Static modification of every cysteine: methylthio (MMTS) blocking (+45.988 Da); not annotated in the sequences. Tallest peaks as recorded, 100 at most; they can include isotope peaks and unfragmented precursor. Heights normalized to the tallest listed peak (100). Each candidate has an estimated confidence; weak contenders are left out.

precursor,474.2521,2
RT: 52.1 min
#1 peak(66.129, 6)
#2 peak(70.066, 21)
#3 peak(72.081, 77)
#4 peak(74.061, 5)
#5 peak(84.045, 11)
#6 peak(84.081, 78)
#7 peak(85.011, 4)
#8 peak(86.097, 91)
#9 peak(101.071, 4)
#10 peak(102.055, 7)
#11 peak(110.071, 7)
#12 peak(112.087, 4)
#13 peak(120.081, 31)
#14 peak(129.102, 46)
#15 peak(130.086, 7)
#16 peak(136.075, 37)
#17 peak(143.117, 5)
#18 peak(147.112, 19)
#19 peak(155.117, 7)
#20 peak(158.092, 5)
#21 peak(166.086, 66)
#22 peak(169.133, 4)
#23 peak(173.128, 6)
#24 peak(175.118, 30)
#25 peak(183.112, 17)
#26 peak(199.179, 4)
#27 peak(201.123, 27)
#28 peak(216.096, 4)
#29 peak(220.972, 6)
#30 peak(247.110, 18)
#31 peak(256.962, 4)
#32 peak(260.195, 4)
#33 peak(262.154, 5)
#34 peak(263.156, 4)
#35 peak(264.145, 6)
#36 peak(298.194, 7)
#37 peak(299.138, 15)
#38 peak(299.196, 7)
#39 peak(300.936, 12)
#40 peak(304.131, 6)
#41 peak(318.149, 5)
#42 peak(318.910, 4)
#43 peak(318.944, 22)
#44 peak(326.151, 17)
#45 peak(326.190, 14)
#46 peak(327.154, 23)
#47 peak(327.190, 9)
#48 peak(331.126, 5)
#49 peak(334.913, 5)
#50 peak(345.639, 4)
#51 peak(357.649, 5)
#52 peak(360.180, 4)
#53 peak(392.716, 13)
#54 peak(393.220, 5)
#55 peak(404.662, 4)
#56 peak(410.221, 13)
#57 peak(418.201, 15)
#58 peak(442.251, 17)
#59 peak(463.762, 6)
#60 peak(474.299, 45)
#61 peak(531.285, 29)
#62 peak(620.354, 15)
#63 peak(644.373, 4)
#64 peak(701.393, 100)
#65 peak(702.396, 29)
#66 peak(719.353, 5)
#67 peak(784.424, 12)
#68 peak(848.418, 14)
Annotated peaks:
175.118	y1 +R
418.201	y3 +NE
531.285	y4 +I
644.373	y5 +L
701.393	y6 +G
848.418	y7 +M[+15.9949]
247.110	b2 +VM[+15.9949]
304.131	b3 +G
158.092	y1-NH3
784.424	y7-CH4SO
183.112	b2-CH4SO
442.251	parent-CH4SO²⁺
318.149	int. M[+15.9949]GL
72.081	immonium V
84.045	immonium E-H2O
86.097	immonium L/I
102.055	immonium E
112.087	immonium R-NH3
702.396	y6+i
Sequence: VM[+15.9949]GLINER (secure, 99%)
Chemical formula: C39H70N12O13S
Calculated mass: 946.4906 Da
Matched intensity: 42%
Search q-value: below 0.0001
Taxon: Saccharomyces cerevisiae
Precursor neutral mass: 946.490 Da

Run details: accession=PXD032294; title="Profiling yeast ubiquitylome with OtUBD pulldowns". organism=Saccharomyces cerevisiae. Protein digestion was performed with trypsin. Data were collected on Q Exactive.